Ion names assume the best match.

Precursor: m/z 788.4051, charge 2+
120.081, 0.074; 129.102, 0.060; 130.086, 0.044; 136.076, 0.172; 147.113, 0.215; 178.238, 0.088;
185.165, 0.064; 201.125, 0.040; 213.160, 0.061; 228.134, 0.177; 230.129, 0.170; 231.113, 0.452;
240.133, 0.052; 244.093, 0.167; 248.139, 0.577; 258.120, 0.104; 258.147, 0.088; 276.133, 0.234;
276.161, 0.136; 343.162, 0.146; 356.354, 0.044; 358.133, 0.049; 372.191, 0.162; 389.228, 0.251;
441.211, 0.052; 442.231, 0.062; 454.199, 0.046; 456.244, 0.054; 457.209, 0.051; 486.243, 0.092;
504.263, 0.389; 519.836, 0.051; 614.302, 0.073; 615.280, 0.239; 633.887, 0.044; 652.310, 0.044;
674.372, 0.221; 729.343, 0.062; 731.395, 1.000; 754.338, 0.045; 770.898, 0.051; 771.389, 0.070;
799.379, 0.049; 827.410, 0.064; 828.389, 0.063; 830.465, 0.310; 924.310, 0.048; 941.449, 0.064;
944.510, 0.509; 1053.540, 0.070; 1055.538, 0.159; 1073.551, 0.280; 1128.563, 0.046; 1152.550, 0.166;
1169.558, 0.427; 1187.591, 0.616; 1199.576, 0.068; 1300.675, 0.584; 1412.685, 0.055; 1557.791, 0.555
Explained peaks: 147.113: y(1), 276.161: y(2), 504.263: y(4), 674.372: y(6), 731.395: y(7), 830.465: y(8), 944.510: y(9), 1073.551: y(10), 276.133: b(2), 1187.591: b(11), 1300.675: b(12), 129.102: y(1)-H2O, 130.086: y(1)-NH3, 258.147: y(2)-H2O, 1055.538: y(10)-H2O, 258.120: b(2)-H2O, 372.191: b(3)-NH3, 486.243: b(4)-NH3, 614.302: b(5)-H2O, 615.280: b(5)-NH3, 827.410: b(7)-H2O, 828.389: b(7)-NH3, 941.449: b(9)-H2O, 1169.558: b(11)-H2O, 1412.685: b(13)-NH3, 248.139: a(2), 228.134: internal-LN, 244.093: internal-NE, 343.162: internal-ENV, 457.209: internal-NENV, 120.081: immonium F
Best match: QFLNENVGGIDIEK
How sure: 99%
Mods: none
Formula: C69H110N18O24
Calculated mass: 1574.7940 Da
Error: +1.0 ppm
Bond coverage: 10 of 13
Measured neutral mass: 1574.796 Da
Residues whose order the peaks leave open: Q1-F2, L3-N4, G9-I10

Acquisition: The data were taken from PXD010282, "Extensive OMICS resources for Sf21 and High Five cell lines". The study covers Spodoptera frugiperda and Trichoplusia ni. The sample: strain: High Five; material: cells; extract: tryptic peptides, high pH reversed-phase prefractionated; method: MaxQuant Andromeda peak list, HCD FTMS. The proteins were cleaved with trypsin. Processing: isotope clusters collapsed and converted to charge 1; other peaks left as measured.